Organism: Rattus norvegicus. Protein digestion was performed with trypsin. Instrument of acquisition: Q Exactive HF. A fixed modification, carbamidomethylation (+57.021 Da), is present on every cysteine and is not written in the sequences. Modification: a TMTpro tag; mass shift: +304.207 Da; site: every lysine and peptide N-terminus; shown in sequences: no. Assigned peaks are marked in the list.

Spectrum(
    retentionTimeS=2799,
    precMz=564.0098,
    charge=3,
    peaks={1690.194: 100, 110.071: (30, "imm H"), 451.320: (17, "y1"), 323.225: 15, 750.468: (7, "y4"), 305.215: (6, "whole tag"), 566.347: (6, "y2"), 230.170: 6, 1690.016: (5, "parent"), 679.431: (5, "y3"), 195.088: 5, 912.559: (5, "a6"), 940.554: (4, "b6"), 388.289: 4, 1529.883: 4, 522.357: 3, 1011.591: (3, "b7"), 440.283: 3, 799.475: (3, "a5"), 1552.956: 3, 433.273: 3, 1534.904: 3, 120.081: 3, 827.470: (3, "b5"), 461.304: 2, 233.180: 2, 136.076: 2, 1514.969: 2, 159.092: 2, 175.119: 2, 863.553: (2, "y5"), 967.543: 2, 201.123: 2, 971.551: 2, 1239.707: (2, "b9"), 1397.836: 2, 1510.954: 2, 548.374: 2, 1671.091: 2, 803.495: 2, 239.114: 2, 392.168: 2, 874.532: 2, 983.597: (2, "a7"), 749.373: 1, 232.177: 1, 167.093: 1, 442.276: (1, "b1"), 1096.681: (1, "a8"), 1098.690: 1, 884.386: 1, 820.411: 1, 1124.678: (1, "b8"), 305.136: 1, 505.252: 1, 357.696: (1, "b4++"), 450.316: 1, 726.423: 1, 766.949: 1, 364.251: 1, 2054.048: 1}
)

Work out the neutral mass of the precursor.
1689.008 Da, the result of (m/z minus 1.00728) times 3.

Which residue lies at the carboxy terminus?
Lysine [K].

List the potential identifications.
HGQSLLALDK [99%]

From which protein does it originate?
Actin binding LIM protein family, member 3 (Ablim3, A0ABK0M3S5), residues 157 to 166.

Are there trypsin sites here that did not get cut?
Zero.